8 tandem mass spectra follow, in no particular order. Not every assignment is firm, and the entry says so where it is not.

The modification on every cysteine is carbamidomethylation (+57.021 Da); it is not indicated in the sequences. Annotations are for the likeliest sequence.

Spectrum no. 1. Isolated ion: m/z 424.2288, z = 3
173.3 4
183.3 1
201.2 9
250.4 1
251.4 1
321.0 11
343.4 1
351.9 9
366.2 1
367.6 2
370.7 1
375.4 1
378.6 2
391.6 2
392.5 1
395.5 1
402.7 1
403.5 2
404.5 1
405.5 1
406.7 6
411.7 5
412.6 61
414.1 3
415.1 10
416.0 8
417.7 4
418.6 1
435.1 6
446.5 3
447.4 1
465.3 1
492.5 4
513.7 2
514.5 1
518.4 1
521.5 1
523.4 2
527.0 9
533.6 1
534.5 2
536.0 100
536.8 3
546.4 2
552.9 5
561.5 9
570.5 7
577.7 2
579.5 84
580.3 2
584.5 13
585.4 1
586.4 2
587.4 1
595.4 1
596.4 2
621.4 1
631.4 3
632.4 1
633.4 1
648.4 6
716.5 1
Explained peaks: 446.5 [y4]; 321.0 [y6^2]; 435.1 [y8^2]; 492.5 [y9^2]; 536.0 [y10^2]; 579.5 [y11^2]; 201.2 [b2]; 631.4 [b6]; 527.0 [y10-H2O^2]; 351.9 [y10-H2O^3]; 173.3 [a2]; 632.4 [b6 M+1]
Sequence: ISSDLDGHPVPK[Label:13C(6)] (prob. 99%)
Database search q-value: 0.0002

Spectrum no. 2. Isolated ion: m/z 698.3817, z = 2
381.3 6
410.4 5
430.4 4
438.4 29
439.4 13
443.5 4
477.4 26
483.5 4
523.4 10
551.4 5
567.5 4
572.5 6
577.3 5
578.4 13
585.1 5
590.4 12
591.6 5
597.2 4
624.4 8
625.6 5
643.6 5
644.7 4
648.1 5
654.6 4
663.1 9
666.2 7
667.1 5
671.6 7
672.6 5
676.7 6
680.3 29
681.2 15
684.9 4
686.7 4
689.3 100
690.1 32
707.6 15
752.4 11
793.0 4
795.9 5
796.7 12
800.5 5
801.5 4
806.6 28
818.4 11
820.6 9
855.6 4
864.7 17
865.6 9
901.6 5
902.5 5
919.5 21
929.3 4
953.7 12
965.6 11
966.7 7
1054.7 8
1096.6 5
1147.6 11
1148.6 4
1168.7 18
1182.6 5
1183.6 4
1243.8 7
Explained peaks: 477.4 [y4]; 578.4 [y5]; 707.6 [y6]; 806.6 [y7]; 953.7 [y8]; 1054.7 [y9]; 1168.7 [y10]; 590.4 [b5]; 818.4 [b7]; 919.5 [b8]; 1243.8 [b11]; 572.5 [b5-H2O]; 800.5 [b7-H2O]; 901.6 [b8-H2O]; 902.5 [b8-NH3]; 689.3 [parent-H2O^2]; 591.6 [b5 M+1]
Sequence: NINTFVETPVQK[Label:13C(6)] (prob. 99%)
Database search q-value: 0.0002

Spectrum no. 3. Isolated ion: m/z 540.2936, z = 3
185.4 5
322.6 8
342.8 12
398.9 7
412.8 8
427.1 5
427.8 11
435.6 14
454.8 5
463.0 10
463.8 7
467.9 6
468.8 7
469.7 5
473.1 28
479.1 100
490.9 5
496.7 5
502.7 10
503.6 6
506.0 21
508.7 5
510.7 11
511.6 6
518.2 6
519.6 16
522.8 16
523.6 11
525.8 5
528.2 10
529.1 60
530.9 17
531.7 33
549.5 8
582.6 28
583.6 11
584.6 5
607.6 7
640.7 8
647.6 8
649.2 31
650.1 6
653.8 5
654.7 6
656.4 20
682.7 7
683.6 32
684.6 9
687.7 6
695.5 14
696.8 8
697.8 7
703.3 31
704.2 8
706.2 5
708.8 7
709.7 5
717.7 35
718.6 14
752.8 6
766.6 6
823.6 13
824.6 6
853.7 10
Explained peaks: 185.4 [y1]; 582.6 [y4]; 683.6 [y5]; 853.7 [y7]; 463.0 [y8^2]; 649.2 [y12^2]; 717.7 [y13^2]; 502.7 [y14^3]; 695.5 [b7]; 766.6 [b8]; 823.6 [b9]; 479.1 [y13^3 or b14^3]; 510.7 [y9-H2O^2 or b11-H2O^2]; 519.6 [b11^2 or y9^2]; 583.6 [y4 M+1]; 684.6 [y5 M+1]; 824.6 [b9 M+1]
Sequence: NAHSTAIAGLTFLHR[Label:13C(6)15N(4)] (prob. 99%)
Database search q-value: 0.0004

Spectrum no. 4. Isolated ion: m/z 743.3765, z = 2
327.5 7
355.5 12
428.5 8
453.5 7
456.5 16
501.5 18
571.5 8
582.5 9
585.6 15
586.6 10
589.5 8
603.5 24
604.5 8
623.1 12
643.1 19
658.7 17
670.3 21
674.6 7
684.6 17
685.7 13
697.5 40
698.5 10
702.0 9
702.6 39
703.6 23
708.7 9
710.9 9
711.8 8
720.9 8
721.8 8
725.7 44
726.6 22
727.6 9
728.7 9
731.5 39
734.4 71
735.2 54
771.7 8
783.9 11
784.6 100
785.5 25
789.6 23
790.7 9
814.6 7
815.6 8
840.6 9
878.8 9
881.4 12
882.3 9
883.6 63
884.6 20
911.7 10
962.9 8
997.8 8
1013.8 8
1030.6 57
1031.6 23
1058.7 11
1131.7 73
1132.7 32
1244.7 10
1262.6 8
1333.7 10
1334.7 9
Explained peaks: 453.5 [y4]; 582.5 [y5]; 697.5 [y6]; 784.6 [y7]; 883.6 [y8]; 1030.6 [y9]; 1131.7 [y10]; 623.1 [y11^2]; 658.7 [y12^2]; 355.5 [b4]; 456.5 [b5]; 603.5 [b6]; 702.6 [b7]; 789.6 [b8]; 1333.7 [b13]; 585.6 [b6-H2O]; 684.6 [b7-H2O]; 771.7 [b8-H2O]; 327.5 [a4]; 428.5 [a5]; 674.6 [a7]; 1244.7 [y11 or b12-H2O]; 734.4 [parent-H2O^2]; 604.5 [b6 M+1]; 698.5 [y6 M+1]; 703.6 [b7 M+1]; 785.5 [y7 M+1]; 790.7 [b8 M+1]; 884.6 [y8 M+1]; 1031.6 [y9 M+1]; 1132.7 [y10 M+1]; 1334.7 [b13 M+1]
Sequence: GLAITFVSDENDAK[Label:13C(6)] (prob. 99%)
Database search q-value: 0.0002

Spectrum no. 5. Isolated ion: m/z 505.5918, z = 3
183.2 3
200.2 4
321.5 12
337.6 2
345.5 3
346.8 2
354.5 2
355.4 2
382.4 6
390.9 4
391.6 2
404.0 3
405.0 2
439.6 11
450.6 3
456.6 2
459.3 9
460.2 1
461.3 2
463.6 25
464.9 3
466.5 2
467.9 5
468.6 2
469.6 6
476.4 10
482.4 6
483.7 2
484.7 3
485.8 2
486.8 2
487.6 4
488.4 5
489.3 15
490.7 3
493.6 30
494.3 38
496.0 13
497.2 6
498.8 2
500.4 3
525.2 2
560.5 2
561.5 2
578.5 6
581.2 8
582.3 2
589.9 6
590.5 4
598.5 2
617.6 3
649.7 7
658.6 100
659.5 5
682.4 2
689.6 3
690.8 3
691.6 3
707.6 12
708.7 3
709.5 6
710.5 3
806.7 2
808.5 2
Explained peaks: 450.6 [y3]; 578.5 [y4]; 707.6 [y5]; 806.7 [y6]; 404.0 [y6^2]; 467.9 [y7^2]; 589.9 [y9^2]; 658.6 [y10^2]; 439.6 [y10^3]; 200.2 [b2]; 709.5 [b6]; 808.5 [b7]; 183.2 [b2-NH3]; 476.4 [y11-H2O^3 or y11-NH3^3]; 708.7 [y5 M+1]; 710.5 [b6 M+1]
Sequence: AQHEDQVEQYK[Label:13C(6)]K[Label:13C(6)] (prob. 99%)
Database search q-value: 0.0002

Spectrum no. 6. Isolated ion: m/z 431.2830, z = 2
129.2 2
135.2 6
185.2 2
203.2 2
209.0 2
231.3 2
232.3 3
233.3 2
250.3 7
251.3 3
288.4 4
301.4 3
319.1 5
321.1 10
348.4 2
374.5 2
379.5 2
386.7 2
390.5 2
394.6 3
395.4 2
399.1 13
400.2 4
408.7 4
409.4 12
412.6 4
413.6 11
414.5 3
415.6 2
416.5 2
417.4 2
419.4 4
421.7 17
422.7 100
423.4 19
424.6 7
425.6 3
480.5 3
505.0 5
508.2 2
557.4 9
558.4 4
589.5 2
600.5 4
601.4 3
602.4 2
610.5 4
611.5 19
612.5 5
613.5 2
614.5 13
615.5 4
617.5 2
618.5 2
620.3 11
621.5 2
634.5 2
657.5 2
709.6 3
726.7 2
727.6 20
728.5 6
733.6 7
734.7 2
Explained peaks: 614.5 [y5]; 727.6 [y6]; 135.2 [y1-H2O]; 231.3 [b2-NH3]; 422.7 [parent-H2O^2]; 615.5 [y5 M+1]; 728.5 [y6 M+1]
Sequence: K[Label:13C(6)]LFNLSK[Label:13C(6)] (prob. 30%)

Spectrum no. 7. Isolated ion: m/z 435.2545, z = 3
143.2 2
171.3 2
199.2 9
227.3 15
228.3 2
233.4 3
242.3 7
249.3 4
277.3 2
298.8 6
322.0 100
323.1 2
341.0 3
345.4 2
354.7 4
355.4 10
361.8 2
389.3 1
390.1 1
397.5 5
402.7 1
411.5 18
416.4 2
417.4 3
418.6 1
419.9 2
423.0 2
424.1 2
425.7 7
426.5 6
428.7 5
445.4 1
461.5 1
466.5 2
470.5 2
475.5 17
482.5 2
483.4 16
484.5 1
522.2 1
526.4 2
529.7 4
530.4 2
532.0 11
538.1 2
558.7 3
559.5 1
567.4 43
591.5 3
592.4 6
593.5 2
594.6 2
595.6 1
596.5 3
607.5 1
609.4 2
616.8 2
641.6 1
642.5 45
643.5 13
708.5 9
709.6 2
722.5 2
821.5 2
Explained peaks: 242.3 [y2]; 355.4 [y3]; 483.4 [y4]; 596.5 [y5]; 298.8 [y5^2]; 470.5 [y8^2]; 567.4 [y10^2]; 171.3 [b2]; 609.4 [b6]; 708.5 [b7]; 354.7 [b7^2]; 821.5 [b8]; 411.5 [b8^2]; 475.5 [b9^2]; 532.0 [b10^2]; 484.5 [y4 M+1]; 709.6 [b7 M+1]
Sequence: AVGHPFVIQLGR[Label:13C(6)15N(4)] (prob. 99%)
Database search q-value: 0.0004

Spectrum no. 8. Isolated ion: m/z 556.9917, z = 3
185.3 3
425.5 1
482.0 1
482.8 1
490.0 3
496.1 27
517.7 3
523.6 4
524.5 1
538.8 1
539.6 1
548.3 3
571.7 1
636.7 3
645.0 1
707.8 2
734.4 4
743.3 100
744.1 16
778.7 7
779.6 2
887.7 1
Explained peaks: 523.6 [y5]; 636.7 [y6]; 707.8 [y7]; 743.3 [y14^2]; 496.1 [y14^3]; 778.7 [y15^2]; 185.3 [b2]; 517.7 [b10^2]; 734.4 [y14-H2O^2]; 524.5 [y5 M+1]
Sequence: IAPVHIDSEAISALVK[Label:13C(6)] (prob. 90%)
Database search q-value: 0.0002

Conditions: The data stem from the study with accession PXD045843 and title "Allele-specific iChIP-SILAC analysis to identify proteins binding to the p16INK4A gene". The analysed material came from Homo sapiens. Insertional ChIP (iChIP) was used to identify proteins binding to the p16INK4A gene in the human colon cancer cell line HCT116. A LexA-binding element was knocked into the p16INK4A promoter, a 3xFLAG-tagged LexA DNA-binding domain was expressed, and heavy and light SILAC-labelled cells were mixed, immunoprecipitated with anti-FLAG and analysed by LC-MS/MS. The sample: strain: HCT116; material: cells; treatment: anti-FLAG immunoprecipitation (iChIP of p16INK4A locus). The digestion used trypsin. Precursors were fragmented using CID; instrument: LTQ Orbitrap Velos. Low-resolution MS/MS; allow 0.5 m/z on fragment masses.